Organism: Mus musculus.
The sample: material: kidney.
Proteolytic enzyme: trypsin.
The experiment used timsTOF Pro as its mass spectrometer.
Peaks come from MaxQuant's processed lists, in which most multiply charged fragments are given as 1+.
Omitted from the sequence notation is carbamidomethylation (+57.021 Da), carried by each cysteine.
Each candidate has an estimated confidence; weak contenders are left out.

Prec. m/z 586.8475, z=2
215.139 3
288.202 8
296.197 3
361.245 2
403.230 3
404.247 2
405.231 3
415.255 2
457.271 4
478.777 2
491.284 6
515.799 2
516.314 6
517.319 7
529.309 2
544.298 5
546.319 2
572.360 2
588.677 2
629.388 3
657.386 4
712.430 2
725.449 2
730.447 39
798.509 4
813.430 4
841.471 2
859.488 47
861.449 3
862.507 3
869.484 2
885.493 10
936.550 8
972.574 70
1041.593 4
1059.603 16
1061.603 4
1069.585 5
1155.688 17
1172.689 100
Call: LSLEK[hydroxyisobutyryl]LDLR (confidence 90%)
Modifications: hydroxyisobutyrylation on K5
Mass error: -0.7 ppm
From protein: NF-kappa-B essential modulator (Ikbkg, O88522)
Measured neutral mass: 1171.680 Da
Stretches of unproven order: L8-R9
Peak labels: 288.202 (y2); 296.197 (b3-H2O); 403.230 (y3); 491.284 (b8-NH3++); 516.314 (y4); 544.298 (internal SLEK[hydroxyisobutyryl]); 629.388 (a5); 657.386 (b5); 712.430 (y5-H2O); 730.447 (y5); 841.471 (y6-H2O); 859.488 (y6); 885.493 (b7); 972.574 (y7); 1041.593 (y8-H2O); 1059.603 (y8); 1172.689 (prec)